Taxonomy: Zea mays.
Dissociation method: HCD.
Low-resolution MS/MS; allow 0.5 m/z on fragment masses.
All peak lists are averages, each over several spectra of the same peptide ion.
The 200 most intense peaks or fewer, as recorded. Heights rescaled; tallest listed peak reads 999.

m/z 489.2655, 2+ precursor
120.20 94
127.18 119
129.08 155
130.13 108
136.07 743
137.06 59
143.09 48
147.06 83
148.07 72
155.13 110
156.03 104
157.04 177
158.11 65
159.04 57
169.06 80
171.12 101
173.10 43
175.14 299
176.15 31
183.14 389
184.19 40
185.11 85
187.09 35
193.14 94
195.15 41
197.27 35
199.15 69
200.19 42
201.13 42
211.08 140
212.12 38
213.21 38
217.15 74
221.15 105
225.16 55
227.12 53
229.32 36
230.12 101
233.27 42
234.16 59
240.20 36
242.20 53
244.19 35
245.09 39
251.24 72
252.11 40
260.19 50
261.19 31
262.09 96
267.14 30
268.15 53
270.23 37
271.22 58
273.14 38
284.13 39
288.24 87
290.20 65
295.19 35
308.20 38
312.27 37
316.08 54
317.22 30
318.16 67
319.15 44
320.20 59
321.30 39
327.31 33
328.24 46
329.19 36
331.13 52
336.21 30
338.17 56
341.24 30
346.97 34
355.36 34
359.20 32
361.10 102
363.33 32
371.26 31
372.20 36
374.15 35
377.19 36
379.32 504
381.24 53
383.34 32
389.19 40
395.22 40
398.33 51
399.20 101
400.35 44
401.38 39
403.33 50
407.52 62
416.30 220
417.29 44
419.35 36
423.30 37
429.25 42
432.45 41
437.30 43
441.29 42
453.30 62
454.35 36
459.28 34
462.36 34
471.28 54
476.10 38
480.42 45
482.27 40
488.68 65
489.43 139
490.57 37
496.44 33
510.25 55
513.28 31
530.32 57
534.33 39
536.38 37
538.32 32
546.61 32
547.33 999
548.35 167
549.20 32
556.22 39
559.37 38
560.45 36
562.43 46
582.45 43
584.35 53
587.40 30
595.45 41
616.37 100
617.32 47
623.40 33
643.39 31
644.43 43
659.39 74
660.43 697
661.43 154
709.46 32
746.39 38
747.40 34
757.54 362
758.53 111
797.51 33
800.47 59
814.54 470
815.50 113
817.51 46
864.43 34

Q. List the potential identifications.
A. YGPLMQLR [confident]

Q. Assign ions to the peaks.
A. 175.14 = y1+, 193.14 = a2+, 221.15 = b2+, 288.24 = y2+, 290.20 = a3+, 318.16 = b3+, 379.32 = y6++, 416.30 = y3+, 417.29 = y3+ 13C, 547.33 = y4+, 548.35 = y4+ 13C, 660.43 = y5+, 661.43 = y5+ 13C, 757.54 = y6+, 758.53 = y6+ 13C, 814.54 = y7+, 815.50 = y7+ 13C

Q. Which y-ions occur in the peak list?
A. y1, y2, y3, y4, y5, y6 and y7.

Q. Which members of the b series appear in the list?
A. b2 and b3.

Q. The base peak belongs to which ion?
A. The peak at m/z 547.33 is the ion y4+, which here means the last 4 residues (MQLR), charge 1+.